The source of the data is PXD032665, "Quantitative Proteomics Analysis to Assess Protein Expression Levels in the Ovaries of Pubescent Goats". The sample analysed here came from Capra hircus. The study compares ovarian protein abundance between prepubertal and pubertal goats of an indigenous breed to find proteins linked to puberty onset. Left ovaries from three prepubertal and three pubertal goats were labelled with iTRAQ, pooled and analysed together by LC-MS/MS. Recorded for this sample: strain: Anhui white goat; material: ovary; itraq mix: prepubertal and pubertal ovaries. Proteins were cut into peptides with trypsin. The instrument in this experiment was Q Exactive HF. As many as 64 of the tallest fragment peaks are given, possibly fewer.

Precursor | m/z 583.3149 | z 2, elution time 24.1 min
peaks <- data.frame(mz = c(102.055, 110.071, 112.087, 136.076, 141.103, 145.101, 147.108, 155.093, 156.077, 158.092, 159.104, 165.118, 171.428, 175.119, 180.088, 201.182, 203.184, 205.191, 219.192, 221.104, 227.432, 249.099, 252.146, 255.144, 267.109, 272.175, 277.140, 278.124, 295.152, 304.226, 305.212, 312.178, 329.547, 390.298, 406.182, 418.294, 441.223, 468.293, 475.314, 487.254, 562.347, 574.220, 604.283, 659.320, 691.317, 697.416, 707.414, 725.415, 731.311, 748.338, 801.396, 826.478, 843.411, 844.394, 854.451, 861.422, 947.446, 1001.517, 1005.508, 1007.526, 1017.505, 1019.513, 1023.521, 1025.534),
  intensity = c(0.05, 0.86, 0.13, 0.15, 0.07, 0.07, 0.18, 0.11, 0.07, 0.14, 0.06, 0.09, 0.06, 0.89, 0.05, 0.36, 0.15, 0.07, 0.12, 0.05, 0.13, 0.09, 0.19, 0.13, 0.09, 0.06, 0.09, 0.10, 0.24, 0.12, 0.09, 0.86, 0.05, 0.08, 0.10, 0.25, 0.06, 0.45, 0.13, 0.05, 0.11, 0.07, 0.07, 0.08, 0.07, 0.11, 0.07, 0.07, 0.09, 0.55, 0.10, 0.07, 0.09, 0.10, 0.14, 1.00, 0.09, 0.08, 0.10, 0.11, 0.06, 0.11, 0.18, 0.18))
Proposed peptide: (itraq8)-LGSYEHR (confidence 0.99)
Precursor mass error: -3.6 ppm
Share of listed intensity explained: 50%
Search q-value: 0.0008
Neutral mass: 1164.615 Da
Residues the ladder does not order: none
Assignments:
imm E	102.06
imm H	110.07
imm R-NH3	112.09
imm Y	136.08
y_1-NH3	158.09
y_1	175.12
internal EH-H2O	249.10
internal EH	267.11
y_2-NH3	295.15
tag ion	305.21
y_2	312.18
a_1	390.30
b_1	418.29
y_3	441.22
b_2	475.31
b_6-H2O++	487.25
b_3	562.35
y_4	604.28
y_5	691.32
a_4	697.42
b_4-H2O	707.41
b_4	725.42
y_6-NH3	731.31
y_6	748.34
b_5	854.45